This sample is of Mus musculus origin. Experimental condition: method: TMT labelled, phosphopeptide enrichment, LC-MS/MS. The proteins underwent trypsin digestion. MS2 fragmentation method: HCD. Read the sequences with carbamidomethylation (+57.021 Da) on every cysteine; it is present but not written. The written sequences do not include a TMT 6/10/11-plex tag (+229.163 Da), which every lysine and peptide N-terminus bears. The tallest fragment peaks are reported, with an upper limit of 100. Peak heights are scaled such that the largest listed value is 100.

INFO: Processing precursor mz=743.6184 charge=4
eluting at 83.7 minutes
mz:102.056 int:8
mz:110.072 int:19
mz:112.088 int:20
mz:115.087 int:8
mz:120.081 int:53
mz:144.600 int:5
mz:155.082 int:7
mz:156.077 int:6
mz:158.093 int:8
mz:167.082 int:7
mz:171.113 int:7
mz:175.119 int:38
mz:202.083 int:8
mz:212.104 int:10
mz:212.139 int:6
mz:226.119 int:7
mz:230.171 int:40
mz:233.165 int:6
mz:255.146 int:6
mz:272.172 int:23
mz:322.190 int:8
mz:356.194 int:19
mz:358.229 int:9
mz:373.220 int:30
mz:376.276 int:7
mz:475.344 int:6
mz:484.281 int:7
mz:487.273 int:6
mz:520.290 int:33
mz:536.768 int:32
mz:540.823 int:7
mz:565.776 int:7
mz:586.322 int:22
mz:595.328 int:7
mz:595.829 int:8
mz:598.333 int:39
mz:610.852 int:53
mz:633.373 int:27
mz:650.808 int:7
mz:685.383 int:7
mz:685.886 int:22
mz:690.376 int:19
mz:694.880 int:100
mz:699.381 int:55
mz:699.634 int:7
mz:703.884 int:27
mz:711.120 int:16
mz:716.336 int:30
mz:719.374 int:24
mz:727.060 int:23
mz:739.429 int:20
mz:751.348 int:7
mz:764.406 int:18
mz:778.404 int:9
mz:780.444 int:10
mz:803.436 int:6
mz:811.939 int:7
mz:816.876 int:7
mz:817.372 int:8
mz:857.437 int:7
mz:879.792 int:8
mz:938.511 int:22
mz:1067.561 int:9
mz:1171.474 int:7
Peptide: AADRLPNLAS(ph)PSAEGPPRPS(ph)PGTAPR
How sure: fairly confident, 90%
Modified residues: phosphorylation on S10 and phosphorylation on S20
Chemical formula: C118[13C]4H202N37[15N]O44P2
Monoisotopic mass: 2970.4317 Da
Precursor error: +4.3 ppm
Source protein: Target of Myb1 membrane trafficking protein (Tom1, O88746)
Position in protein: 453-478
Order not fixed by the main ion series: A1-A2, L5-N7, A9-S20, P21-A24
Peak labels:
610.852,b10-H3PO4++
230.171,intact tag
598.333,y6
175.119,y1
272.172,y2
586.322,y12-H3PO4++
112.088,immonium R-NH3
739.429,b5-NH3
764.406,y8-H3PO4
778.404,b13-H2O++
102.056,immonium E
322.190,b4++
158.093,y1-NH3
484.281,b7++
650.808,y24++++
540.823,b8++
255.146,y2-NH3
487.273,b3